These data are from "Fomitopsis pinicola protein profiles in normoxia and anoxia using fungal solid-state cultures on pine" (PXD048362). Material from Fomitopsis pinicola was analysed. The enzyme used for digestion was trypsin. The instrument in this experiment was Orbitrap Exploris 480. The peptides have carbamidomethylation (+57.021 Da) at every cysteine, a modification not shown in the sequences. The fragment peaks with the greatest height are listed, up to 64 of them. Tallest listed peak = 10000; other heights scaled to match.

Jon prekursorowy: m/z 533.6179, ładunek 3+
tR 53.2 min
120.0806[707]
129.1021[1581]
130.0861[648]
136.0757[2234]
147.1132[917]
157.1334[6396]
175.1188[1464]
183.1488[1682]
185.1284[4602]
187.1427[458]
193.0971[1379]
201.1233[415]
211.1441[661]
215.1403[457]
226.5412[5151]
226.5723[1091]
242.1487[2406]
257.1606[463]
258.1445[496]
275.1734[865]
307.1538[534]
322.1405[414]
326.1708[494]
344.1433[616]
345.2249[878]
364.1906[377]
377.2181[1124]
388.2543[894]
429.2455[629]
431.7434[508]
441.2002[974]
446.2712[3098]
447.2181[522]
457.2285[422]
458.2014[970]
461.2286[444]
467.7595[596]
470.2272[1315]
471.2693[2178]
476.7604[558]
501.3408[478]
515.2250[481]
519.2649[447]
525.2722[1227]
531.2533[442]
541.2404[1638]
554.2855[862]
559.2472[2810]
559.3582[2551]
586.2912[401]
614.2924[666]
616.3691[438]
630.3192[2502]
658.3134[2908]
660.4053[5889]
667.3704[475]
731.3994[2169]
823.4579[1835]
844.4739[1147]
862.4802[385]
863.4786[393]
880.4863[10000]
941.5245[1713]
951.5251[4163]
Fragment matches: 129.1021: y1-H2O, 130.0861: y1-NH3, 147.1132: y1, 257.1606: y2-H2O, 258.1445: y2-NH3, 275.1734: y2, 326.1708: internal PLD, 344.1433: internal LDD, 388.2543: y3, 441.2002: internal PLDD, 457.2285: internal LDDI, 458.2014: b4, 471.2693: y8^2+, 501.3408: y4, 531.2533: a5, 541.2404: b5-H2O, 554.2855: internal PLDDI, 559.2472: b5, 616.3691: y5, 630.3192: a6, 658.3134: b6, 667.3704: internal PLDDII, 731.3994: y6, 844.4739: y7, 941.5245: y8
Match: GRDETVPLDDIIQK (almost certain, 99%)
Modifications: none
Calculated monoisotopic mass: 1597.8312 Da
Matched intensity: 30%
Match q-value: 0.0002
Source protein: Probable threonine--tRNA ligase, cytoplasmic (DAEQUDRAFT_733762, A0A165KRL3)
Position in protein: 700-713
Order not shown by the fragments: G1-E4
Probably co-isolated: LAGYTITGLR, 2+, precursor 532.81. Ions: 175.1188: y1, 185.1284: b2, 242.1487: b3, 345.2249: y3, 446.2712: y4, 559.3582: y5, 660.4053: y6, 880.4863: y8, 951.5251: y9